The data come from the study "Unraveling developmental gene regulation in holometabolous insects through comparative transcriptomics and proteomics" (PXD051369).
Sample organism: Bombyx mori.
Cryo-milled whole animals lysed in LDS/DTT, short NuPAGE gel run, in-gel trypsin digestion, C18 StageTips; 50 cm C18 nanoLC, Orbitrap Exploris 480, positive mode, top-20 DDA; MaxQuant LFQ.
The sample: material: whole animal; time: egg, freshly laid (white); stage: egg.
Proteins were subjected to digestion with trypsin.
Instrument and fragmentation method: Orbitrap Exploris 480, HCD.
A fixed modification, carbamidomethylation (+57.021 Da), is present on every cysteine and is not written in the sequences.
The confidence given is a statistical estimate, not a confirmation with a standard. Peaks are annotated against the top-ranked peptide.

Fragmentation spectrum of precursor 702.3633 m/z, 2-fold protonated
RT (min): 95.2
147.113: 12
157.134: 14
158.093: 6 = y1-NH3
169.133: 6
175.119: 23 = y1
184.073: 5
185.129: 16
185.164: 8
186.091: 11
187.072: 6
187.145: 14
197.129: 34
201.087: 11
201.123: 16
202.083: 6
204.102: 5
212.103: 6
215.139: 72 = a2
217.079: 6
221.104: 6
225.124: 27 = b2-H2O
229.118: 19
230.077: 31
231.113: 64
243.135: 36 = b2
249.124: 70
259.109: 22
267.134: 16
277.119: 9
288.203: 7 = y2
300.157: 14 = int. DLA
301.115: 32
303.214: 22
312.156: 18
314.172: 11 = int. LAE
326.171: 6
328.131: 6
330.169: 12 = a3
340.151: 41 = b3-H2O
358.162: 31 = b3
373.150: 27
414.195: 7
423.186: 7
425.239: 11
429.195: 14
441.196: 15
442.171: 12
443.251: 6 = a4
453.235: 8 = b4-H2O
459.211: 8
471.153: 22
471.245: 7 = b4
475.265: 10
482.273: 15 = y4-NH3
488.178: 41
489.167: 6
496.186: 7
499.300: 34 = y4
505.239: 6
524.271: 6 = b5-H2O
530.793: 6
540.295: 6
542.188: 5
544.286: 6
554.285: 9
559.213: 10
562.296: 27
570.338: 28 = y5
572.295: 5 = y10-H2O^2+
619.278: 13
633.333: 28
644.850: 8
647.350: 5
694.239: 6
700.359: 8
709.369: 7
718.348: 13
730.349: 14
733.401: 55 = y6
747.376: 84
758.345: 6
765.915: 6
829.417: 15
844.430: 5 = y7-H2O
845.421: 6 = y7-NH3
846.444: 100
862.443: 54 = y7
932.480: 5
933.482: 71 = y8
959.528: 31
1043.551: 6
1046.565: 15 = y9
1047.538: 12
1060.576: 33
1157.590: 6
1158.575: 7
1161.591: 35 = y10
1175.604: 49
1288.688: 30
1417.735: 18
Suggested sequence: EIDLAEYAPNLR - secure
PTMs: none
Formula: C62H98N16O21
Monoisotopic mass: 1402.7092 Da
Precursor mass error: +2.0 ppm
Share of listed intensity explained: 33%
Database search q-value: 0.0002
Residues whose order the peaks leave open: E1-I2, P9-N10
Probably co-isolated: EFNDALELDTIVNASGDRK (3+), giving y1 147.113, b2 277.119, y2 303.214, y4 475.265, y5 562.296, y6 633.333, y7 747.376, y8 846.444, y9 959.528, y10 1060.576, y11 1175.604, y12 1288.688, y13 1417.735